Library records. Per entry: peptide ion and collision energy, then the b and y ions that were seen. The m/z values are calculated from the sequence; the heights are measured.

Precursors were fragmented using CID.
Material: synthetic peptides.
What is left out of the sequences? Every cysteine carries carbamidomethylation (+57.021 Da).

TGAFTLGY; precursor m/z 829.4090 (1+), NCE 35
352.187|2.4 (y3)
377.182|7.1 (b4)
453.234|21.4 (y4)
478.230|21.4 (b5)
591.314|100.0 (b6)
600.303|14.3 (y5)
648.335|66.7 (b7)
671.340|4.8 (y6)

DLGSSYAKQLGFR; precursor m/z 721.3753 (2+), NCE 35
229.118|5.0 (b2)
286.140|5.0 (b3)
322.187|4.0 (y2)
373.172|3.0 (b4)
374.727|2.0 (y6^2)
379.209|21.0 (y3)
410.245|2.0 (y7^2)
460.204|2.0 (b5)
475.733|2.0 (b9^2)
491.777|5.0 (y8^2)
492.293|34.0 (y4)
532.275|1.0 (b10^2)
535.293|20.0 (y9^2)
560.785|3.0 (b11^2)
578.809|26.0 (y10^2)
607.320|97.0 (y11^2)
620.352|56.0 (y5)
623.267|5.0 (b6)
634.320|1.0 (b12^2)
663.862|100.0 (y12^2)
694.304|14.0 (b7)
748.446|49.0 (y6)
819.484|61.0 (y7)
822.399|3.0 (b8)
950.458|11.0 (b9)
982.547|34.0 (y8)
1063.542|9.0 (b10)
1069.579|27.0 (y9)
1120.563|3.0 (b11)
1156.611|6.0 (y10)
1213.632|17.0 (y11)
1267.632|4.0 (b12)

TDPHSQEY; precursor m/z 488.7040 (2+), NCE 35
182.081|37.0 (y1)
217.082|42.0 (b2)
311.124|8.0 (y2)
332.140|1.0 (y5^2)
333.646|2.0 (b6^2)
380.667|9.0 (y6^2)
398.167|45.0 (b7^2)
438.180|3.0 (y7^2)
439.182|6.0 (y3)
451.194|17.0 (b4)
526.214|12.0 (y4)
538.226|4.0 (b5)
663.273|2.0 (y5)
666.284|16.0 (b6)
760.326|100.0 (y6)
795.327|60.0 (b7)
875.353|2.0 (y7)

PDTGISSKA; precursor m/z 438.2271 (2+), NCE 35
213.087|43.0 (b2)
218.150|7.0 (y2)
253.153|3.0 (y5^2)
281.663|2.0 (y6^2)
305.182|11.0 (y3)
314.135|24.0 (b3)
332.187|2.0 (y7^2)
371.156|9.0 (b4)
389.701|2.0 (y8^2)
392.214|54.0 (y4)
393.703|13.0 (b8^2)
484.240|34.0 (b5)
505.298|12.0 (y5)
562.320|36.0 (y6)
571.272|14.0 (b6)
658.304|9.0 (b7)
663.367|100.0 (y7)
778.394|33.0 (y8)
786.399|7.0 (b8)

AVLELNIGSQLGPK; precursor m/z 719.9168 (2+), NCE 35
244.166|6.0 (y2)
284.197|3.0 (b3)
301.187|17.0 (y3)
343.695|1.0 (y7^2)
400.237|1.0 (y8^2)
413.239|10.0 (b4)
414.271|13.0 (y4)
457.259|2.0 (y9^2)
513.801|2.0 (y10^2)
526.324|14.0 (b5)
542.330|8.0 (y5)
578.322|6.0 (y11^2)
629.362|30.0 (y6)
634.864|27.0 (y12^2)
640.366|13.0 (b6)
684.398|16.0 (y13^2)
686.383|100.0 (y7)
753.451|43.0 (b7)
799.467|18.0 (y8)
810.472|13.0 (b8)
897.504|11.0 (b9)
913.510|33.0 (y9)
1025.563|9.0 (b10)
1026.594|23.0 (y10)
1138.647|22.0 (b11)
1155.637|9.0 (y11)
1195.668|15.0 (b12)
1268.721|1.0 (y12)
1292.721|3.0 (b13)

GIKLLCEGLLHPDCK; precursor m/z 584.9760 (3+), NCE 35
299.208|2.0 (b3)
307.143|45.0 (y2)
328.645|6.0 (y5^2)
385.187|3.0 (y6^2)
412.292|14.0 (b4)
422.170|3.0 (y3)
470.239|7.0 (y8^2)
492.781|2.0 (b9^2)
519.223|38.0 (y4)
525.376|8.0 (b5)
534.761|3.0 (y9^2)
549.323|2.0 (b10^2)
614.776|15.0 (y10^2)
617.852|22.0 (b11^2)
656.282|14.0 (y5)
671.318|33.0 (y11^2)
685.407|2.0 (b6)
723.892|100.0 (b13^2)
727.860|45.0 (y12^2)
769.366|7.0 (y6)
791.908|18.0 (y13^2)
803.908|4.0 (b14^2)
814.449|5.0 (b7)
871.471|4.0 (b8)
939.472|3.0 (y8)
984.555|6.0 (b9)
1068.514|2.0 (y9)
1097.639|6.0 (b10)